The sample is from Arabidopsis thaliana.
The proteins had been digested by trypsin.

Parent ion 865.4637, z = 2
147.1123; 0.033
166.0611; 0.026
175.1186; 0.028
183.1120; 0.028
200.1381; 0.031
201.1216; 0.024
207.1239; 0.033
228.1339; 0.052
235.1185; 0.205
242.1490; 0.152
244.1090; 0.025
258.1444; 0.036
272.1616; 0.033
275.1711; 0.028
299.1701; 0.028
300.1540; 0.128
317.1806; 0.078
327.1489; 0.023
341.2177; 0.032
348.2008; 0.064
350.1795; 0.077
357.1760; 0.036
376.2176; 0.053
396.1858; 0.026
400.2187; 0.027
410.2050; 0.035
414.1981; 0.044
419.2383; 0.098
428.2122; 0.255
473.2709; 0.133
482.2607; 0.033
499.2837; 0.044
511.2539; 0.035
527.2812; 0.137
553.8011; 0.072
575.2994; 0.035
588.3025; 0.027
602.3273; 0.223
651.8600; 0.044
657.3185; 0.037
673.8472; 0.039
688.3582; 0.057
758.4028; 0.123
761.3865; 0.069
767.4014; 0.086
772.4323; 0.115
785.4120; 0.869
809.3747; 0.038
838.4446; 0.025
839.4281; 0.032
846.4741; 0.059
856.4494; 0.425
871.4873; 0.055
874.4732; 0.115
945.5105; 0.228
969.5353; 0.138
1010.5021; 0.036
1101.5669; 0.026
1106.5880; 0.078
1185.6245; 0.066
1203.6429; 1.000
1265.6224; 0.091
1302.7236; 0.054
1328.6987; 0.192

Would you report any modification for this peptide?
None.

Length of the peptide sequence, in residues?
16 residues long.

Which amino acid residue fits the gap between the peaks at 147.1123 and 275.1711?
The residue mass of glutamine (Q) is 128.0586, which matches the gap of 128.0588.

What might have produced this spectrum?
ADIQVPHIAPPSQTQK (confidence 99%)

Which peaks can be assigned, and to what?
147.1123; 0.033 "y_1"
166.0611; 0.026 "unassigned"
175.1186; 0.028 "unassigned"
183.1120; 0.028 "unassigned"
200.1381; 0.031 "internal QV-CO"
201.1216; 0.024 "unassigned"
207.1239; 0.033 "internal PH-CO"
228.1339; 0.052 "internal QV"
235.1185; 0.205 "internal PH"
242.1490; 0.152 "internal IQ"
244.1090; 0.025 "unassigned"
258.1444; 0.036 "y_2-NH3"
272.1616; 0.033 "a_3"
275.1711; 0.028 "y_2"
299.1701; 0.028 "unassigned"
300.1540; 0.128 "b_3"
317.1806; 0.078 "unassigned"
327.1489; 0.023 "unassigned"
341.2177; 0.032 "internal IQV"
348.2008; 0.064 "internal PHI"
350.1795; 0.077 "unassigned"
357.1760; 0.036 "internal DIQ"
376.2176; 0.053 "y_3"
396.1858; 0.026 "unassigned"
400.2187; 0.027 "a_4"
410.2050; 0.035 "b_4-H2O"
414.1981; 0.044 "internal PSQT"
419.2383; 0.098 "internal PHIA"
428.2122; 0.255 "b_4"
473.2709; 0.133 "unassigned"
482.2607; 0.033 "unassigned"
499.2837; 0.044 "a_5"
511.2539; 0.035 "unassigned"
527.2812; 0.137 "b_5"
553.8011; 0.072 "y_10²⁺"
575.2994; 0.035 "unassigned"
588.3025; 0.027 "unassigned"
602.3273; 0.223 "y_11²⁺"
651.8600; 0.044 "y_12²⁺"
657.3185; 0.037 "unassigned"
673.8472; 0.039 "unassigned"
688.3582; 0.057 "y_6"
758.4028; 0.123 "unassigned"
761.3865; 0.069 "b_7"
767.4014; 0.086 "y_7-H2O"
772.4323; 0.115 "y_14²⁺"
785.4120; 0.869 "y_7"
809.3747; 0.038 "unassigned"
838.4446; 0.025 "y_8-H2O"
839.4281; 0.032 "y_8-NH3"
846.4741; 0.059 "a_8"
856.4494; 0.425 "y_8"
871.4873; 0.055 "unassigned"
874.4732; 0.115 "b_8"
945.5105; 0.228 "b_9"
969.5353; 0.138 "y_9"
1010.5021; 0.036 "unassigned"
1101.5669; 0.026 "unassigned"
1106.5880; 0.078 "y_10"
1185.6245; 0.066 "y_11-H2O"
1203.6429; 1.000 "y_11"
1265.6224; 0.091 "unassigned"
1302.7236; 0.054 "y_12"
1328.6987; 0.192 "unassigned"

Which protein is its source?
Eukaryotic translation initiation factor 4G (EIF4G, Q76E23), residues 235 to 250 (not unique: other genes encoding it, 3).